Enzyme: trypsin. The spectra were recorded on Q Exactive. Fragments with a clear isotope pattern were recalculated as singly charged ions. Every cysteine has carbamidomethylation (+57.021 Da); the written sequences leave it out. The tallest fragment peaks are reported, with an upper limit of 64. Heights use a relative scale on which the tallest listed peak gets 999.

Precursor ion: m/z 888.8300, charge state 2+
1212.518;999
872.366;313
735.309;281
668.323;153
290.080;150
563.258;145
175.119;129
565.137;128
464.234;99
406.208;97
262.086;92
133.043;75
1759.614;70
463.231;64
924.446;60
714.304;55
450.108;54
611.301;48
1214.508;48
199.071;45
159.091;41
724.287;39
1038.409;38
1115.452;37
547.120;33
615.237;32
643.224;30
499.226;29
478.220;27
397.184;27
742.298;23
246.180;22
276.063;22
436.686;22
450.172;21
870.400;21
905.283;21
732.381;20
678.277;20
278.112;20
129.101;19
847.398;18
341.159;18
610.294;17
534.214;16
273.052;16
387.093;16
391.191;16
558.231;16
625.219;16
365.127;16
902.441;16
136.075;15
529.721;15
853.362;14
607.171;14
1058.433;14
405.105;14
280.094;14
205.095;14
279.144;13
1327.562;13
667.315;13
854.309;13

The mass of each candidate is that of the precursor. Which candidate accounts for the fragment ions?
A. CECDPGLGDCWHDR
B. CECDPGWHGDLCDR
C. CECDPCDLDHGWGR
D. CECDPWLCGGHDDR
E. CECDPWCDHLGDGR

Answer: B, CECDPGWHGDLCDR.

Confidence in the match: near certain, 99%
Peak annotations: a_1 (133.043); imm W (159.091); y_1 (175.119); a_2 (262.086); internal-CD (276.063); b_2 (290.080); internal-PGW (341.159); internal-ECD-H2O (387.093); internal-ECD (405.105); y_7 2+ (436.686); b_3 (450.108); y_3 (450.172); internal-PGWH (478.220); y_8 2+ (529.721); b_4-H2O (547.120); y_9 2+ (558.231); y_4 (563.258); b_4 (565.137); y_5 (678.277); y_6 (735.309); y_7 (872.366); b_7 (905.283); y_8 (1058.433); y_9 (1115.452); y_10 (1212.518); y_11 (1327.562)